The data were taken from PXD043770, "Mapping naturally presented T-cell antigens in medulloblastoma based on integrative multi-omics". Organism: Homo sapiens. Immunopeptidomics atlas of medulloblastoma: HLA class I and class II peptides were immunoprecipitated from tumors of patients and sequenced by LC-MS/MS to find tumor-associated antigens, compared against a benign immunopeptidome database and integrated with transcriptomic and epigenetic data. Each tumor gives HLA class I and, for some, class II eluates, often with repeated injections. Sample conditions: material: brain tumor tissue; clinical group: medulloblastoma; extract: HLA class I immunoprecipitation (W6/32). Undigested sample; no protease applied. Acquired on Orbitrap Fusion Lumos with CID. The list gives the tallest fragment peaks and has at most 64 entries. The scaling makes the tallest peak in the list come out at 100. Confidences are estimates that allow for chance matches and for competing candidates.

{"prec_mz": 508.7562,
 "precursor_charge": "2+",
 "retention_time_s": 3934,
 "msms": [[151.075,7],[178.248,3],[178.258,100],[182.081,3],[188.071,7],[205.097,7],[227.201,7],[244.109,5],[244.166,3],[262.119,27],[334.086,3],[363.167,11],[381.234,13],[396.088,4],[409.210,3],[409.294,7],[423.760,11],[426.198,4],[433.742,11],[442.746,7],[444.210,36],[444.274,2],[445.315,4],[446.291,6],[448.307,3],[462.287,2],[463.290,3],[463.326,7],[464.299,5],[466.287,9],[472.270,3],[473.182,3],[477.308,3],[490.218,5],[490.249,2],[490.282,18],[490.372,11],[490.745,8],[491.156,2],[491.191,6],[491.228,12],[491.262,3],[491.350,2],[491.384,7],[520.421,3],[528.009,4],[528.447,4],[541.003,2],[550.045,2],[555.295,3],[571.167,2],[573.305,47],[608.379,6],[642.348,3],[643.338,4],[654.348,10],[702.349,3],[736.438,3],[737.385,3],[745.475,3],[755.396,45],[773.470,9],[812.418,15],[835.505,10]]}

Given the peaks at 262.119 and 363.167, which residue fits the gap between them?
The observed gap, 101.048, agrees with the residue mass of threonine (T), 101.048.

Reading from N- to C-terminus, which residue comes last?
Tryptophan, i.e. W.

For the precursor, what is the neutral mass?
1015.498 Da, i.e. (m/z − 1.00728) × 2.

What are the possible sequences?
QSVEPLTGW
Confidence in the match: firm, 99%

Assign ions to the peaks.
  205.097 y1
  244.109 y2-H2O
  262.119 y2
  363.167 y3
  426.198 b4-H2O
  444.210 b4
  555.295 y5-H2O
  573.305 y5
  654.348 b6
  702.349 y6
  737.385 b7-H2O
  755.396 b7
  812.418 b8

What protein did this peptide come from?
Thioredoxin-related transmembrane protein 4 (TMX4, Q9H1E5), residues 141 to 149.